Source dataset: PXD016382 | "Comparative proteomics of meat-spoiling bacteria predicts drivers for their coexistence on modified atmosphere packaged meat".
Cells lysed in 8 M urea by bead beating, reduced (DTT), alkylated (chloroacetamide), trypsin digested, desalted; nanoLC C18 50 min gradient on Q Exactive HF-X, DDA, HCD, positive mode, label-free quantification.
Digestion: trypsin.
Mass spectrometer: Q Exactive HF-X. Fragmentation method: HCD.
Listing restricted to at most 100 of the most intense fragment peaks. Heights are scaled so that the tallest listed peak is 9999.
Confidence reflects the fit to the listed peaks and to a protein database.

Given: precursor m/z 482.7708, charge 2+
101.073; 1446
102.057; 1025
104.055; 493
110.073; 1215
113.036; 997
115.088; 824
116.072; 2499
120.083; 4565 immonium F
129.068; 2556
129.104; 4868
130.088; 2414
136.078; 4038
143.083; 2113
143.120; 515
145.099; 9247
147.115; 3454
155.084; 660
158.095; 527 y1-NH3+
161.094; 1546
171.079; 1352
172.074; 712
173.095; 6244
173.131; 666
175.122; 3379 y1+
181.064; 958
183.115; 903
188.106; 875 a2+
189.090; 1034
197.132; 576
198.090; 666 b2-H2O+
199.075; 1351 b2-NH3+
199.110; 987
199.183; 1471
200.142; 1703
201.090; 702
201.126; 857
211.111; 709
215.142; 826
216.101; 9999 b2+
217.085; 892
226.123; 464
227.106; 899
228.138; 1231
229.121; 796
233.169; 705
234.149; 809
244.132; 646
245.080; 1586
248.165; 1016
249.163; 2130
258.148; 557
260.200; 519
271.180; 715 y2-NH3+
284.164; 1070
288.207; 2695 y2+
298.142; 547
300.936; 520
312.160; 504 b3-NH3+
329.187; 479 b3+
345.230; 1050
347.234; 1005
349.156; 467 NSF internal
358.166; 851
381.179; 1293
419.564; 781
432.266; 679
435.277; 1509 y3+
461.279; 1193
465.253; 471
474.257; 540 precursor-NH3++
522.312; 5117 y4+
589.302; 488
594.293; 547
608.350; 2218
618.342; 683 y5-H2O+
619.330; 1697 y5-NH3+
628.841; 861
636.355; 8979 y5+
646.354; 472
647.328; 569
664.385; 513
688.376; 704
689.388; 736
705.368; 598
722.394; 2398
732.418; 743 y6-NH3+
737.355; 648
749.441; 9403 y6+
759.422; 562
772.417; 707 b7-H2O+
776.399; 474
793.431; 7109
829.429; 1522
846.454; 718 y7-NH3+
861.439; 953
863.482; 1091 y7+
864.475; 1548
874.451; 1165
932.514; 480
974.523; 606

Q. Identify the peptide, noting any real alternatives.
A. TNLNSFLR
Match probability: 99%

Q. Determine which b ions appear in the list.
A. b2 and b3.

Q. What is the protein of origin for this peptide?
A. Cytosine-specific methyltransferase (MX635_10185, A0AAW8RAS8, Carnobacterium divergens), residues 266 to 273.